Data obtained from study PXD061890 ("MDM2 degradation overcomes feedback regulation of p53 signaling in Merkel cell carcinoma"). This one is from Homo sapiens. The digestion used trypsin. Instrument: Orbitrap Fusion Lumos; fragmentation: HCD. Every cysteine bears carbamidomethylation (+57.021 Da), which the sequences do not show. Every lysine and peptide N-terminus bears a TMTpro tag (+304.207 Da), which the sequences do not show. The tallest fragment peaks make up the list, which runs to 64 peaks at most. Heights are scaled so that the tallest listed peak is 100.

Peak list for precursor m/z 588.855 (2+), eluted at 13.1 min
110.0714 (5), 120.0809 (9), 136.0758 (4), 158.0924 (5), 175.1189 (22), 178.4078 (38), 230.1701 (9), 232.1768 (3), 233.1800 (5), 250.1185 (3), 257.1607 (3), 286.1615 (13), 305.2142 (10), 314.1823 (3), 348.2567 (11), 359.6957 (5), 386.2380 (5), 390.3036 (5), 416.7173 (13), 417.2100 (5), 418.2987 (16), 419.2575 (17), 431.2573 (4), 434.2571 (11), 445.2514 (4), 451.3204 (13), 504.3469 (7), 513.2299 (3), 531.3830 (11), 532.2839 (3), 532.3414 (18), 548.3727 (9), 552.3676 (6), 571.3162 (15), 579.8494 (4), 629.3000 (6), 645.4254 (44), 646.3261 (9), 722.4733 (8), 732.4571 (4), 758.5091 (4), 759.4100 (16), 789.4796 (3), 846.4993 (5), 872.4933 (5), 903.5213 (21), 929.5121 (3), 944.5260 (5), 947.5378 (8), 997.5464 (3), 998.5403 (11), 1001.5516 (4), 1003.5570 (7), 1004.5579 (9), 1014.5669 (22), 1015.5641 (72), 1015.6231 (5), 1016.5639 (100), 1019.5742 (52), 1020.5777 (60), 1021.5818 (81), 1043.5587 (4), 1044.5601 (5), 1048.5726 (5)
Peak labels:
mz,ion
645.4254,b3
175.1189,y1
903.5213,b7
418.2987,b1
759.4100,y8
531.3830,b2
305.2142,whole tag
646.3261,y7
629.3000,y7-NH3
158.0924,y1-NH3
390.3036,a1
846.4993,b6
732.4571,b4
445.2514,y5
579.8494,precursor-H2O^2
257.1607,y2-NH3
532.2839,y6
789.4796,b5
314.1823,y3-NH3
Top candidate: LINSGGGVR
How sure: 0.99
Share of listed intensity explained: 21%
Bond coverage: 8 of 8
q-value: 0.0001
Source protein: DNA topoisomerase 2-binding protein 1 (TOPBP1, Q92547)
Protein's organism: Homo sapiens
Residues whose order the peaks leave open: none